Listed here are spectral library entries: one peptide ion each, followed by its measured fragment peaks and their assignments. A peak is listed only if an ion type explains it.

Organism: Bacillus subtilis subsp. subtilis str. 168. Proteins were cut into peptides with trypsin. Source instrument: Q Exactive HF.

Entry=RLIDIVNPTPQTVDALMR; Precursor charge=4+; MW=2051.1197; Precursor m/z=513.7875
M/Z | intensity | Annotation
:-: | :-: | :-:
175.119 | 19 | y1
289.133 | 9 | y2-17
300.155 | 7 | int. DAL
306.159 | 13 | y2
309.155 | 19 | int. TPQ-18
313.151 | 11 | int. NPT
327.166 | 18 | int. TPQ
419.243 | 16 | y3
490.280 | 27 | y4
498.303 | 73 | b4
515.771 | 10 | y9(2+)
605.307 | 100 | y5
611.387 | 84 | b5
682.461 | 6 | a6
704.376 | 11 | y6
710.456 | 31 | b6
805.424 | 9 | y7
824.500 | 19 | b7
1022.599 | 17 | b9
1030.536 | 12 | y9
Probability correct: 0.99